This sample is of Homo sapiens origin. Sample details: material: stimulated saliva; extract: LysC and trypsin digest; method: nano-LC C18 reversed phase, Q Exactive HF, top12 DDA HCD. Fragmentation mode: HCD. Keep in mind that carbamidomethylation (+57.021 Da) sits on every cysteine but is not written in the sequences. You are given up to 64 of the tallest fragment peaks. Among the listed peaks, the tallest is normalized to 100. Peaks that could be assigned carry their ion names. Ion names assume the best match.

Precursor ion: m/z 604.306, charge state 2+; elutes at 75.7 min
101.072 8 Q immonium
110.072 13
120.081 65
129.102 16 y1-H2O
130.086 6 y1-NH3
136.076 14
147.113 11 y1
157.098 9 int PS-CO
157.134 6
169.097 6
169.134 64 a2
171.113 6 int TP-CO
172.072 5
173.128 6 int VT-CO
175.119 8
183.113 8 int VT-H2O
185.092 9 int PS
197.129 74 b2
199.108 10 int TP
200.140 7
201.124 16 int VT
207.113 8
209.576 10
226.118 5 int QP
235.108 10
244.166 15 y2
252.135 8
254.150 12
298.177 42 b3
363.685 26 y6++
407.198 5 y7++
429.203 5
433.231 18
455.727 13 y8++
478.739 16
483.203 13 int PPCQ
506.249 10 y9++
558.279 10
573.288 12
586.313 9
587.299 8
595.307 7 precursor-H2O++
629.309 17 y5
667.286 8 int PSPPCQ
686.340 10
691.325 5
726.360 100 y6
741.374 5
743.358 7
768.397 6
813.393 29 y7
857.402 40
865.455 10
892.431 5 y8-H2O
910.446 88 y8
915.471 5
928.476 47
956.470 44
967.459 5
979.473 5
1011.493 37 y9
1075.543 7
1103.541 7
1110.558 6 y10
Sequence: PVTPSPPCQPK (90%)
Mods: only the fixed ones
Intensity explained: 60%
Order not shown by the fragments: P7-Q9